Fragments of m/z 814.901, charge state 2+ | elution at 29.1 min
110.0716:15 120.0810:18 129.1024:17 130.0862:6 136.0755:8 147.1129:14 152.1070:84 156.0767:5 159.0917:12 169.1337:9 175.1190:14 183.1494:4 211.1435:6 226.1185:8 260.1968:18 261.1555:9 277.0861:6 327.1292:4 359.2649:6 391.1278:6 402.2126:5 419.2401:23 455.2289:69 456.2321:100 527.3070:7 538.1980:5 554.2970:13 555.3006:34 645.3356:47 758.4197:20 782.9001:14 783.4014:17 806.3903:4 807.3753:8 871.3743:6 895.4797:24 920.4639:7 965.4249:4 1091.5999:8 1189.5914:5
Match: M(ox)ENFK(cr)HLPEPFR
Estimated probability: 0.99
Modified residues: oxidation on M1 and crotonylation on K5
Calculated monoisotopic mass: 1627.7817 Da
Bonds covered: 8 of 11
Species: Escherichia coli
Measured neutral mass: 1627.787 Da
Order not shown by the fragments: M1-E2, P8-E9, P10-F11
Peak labels:
110.0716 15 immonium H
120.0810 18 immonium F
129.1024 17 none
130.0862 6 none
136.0755 8 none
147.1129 14 none
152.1070 84 none
156.0767 5 none
159.0917 12 none
169.1337 9 none
175.1190 14 y(1)
183.1494 4 none
211.1435 6 none
226.1185 8 none
260.1968 18 none
261.1555 9 none
277.0861 6 b(2)
327.1292 4 b(3)-CH4SO
359.2649 6 none
391.1278 6 b(3)
402.2126 5 y(3)-NH3
419.2401 23 y(3)
455.2289 69 none
456.2321 100 none
527.3070 7 none
538.1980 5 b(4)
554.2970 13 none
555.3006 34 none
645.3356 47 y(5)
758.4197 20 y(6)
782.9001 14 parent-CH4SO 2+
783.4014 17 parent-CH4SO 2+ 13C
806.3903 4 parent-NH3 2+
807.3753 8 b(6)-CH4SO
871.3743 6 b(6)
895.4797 24 y(7)
920.4639 7 b(7)-CH4SO
965.4249 4 none
1091.5999 8 y(8)
1189.5914 5 none

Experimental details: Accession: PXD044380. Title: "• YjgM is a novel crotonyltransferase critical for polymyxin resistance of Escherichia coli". The sample comes from Escherichia coli. Experimental condition: material: whole-cell protein; genotype: wild type; extract: crotonyl-lysine peptide enrichment. Cleavage enzyme: trypsin. Acquisition details: instrument Q Exactive, fragmentation HCD.